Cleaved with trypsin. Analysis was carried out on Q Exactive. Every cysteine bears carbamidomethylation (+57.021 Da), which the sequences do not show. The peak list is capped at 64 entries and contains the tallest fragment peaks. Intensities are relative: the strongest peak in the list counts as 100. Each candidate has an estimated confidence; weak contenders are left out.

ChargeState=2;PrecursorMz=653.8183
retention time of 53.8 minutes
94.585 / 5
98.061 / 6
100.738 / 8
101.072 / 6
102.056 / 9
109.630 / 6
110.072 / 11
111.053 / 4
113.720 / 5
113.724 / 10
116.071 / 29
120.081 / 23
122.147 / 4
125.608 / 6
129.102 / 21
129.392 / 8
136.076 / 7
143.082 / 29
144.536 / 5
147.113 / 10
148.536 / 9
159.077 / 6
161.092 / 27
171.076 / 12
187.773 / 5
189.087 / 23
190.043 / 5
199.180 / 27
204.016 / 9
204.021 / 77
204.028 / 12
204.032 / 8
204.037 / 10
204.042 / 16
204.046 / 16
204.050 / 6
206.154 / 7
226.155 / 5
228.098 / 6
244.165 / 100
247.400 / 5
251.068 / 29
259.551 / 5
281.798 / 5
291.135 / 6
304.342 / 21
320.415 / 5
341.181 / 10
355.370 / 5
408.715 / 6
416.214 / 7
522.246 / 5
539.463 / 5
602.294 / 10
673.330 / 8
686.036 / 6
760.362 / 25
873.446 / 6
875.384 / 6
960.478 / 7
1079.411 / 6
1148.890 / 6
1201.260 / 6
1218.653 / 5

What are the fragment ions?
mz,ion
129.10,y1-H2O
147.11,y1
161.09,a2
171.08,b2-H2O
189.09,b2
226.16,y2-H2O
228.10,b3-H2O
244.17,y2
341.18,y3-H2O
416.21,y4
602.29,y5
673.33,y6
760.36,y7
873.45,y8
960.48,y9

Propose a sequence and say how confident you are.
STGTSLSAWGDPK
Estimated confidence: 99%
Not ruled out: none close

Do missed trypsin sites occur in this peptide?
None were missed.

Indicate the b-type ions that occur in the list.
b2.

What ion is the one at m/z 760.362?
The identity of the m/z 760.362 peak is y7: the last 7 residues (SAWGDPK), charge 1+.

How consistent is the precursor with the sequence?
Expected m/z 653.8173; deviation +1.5 ppm.